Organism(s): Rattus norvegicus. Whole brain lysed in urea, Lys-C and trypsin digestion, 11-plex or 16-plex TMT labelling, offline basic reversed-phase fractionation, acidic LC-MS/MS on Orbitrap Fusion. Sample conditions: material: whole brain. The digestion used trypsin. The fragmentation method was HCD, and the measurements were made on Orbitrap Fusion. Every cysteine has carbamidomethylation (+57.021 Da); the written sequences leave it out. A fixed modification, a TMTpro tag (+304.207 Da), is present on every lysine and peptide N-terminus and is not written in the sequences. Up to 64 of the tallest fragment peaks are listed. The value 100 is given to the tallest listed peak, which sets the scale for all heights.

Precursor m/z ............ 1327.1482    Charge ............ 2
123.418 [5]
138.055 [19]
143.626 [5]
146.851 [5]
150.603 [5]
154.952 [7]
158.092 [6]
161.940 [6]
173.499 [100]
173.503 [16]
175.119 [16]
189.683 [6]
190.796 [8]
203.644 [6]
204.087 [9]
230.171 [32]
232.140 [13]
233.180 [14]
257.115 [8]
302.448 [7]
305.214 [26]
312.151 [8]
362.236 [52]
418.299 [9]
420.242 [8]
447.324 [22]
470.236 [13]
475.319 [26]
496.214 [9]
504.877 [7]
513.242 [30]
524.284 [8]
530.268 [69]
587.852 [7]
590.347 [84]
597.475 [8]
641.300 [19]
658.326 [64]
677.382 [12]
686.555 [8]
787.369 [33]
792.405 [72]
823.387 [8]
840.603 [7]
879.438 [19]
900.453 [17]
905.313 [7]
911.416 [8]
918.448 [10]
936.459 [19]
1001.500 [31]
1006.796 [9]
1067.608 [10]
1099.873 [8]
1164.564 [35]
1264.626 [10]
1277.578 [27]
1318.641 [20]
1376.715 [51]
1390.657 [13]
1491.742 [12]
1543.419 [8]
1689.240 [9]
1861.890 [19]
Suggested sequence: GIDSDSGPEDLVYTIEQPSNGR
Match confidence: 99%
Modified residues: only the fixed ones; Calculated monoisotopic mass: 2652.2840 Da; Share of listed intensity explained: 66%; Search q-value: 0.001; Measured neutral mass: 2652.282 Da
Identified fragments:
mz,ion
158.092,y1-NH3
175.119,y1
232.140,y2
305.214,whole tag
362.236,b1
447.324,a2
475.319,b2
513.242,y5-NH3
530.268,y5
590.347,b3
641.300,y6-NH3
658.326,y6
677.382,b4
787.369,y7
792.405,b5
879.438,b6
900.453,y8
918.448,b7-H2O
936.459,b7
1001.500,y9
1164.564,y10
1277.578,b10
1318.641,parent-NH3++
1376.715,y12
1390.657,b11
1491.742,y13
1861.890,y17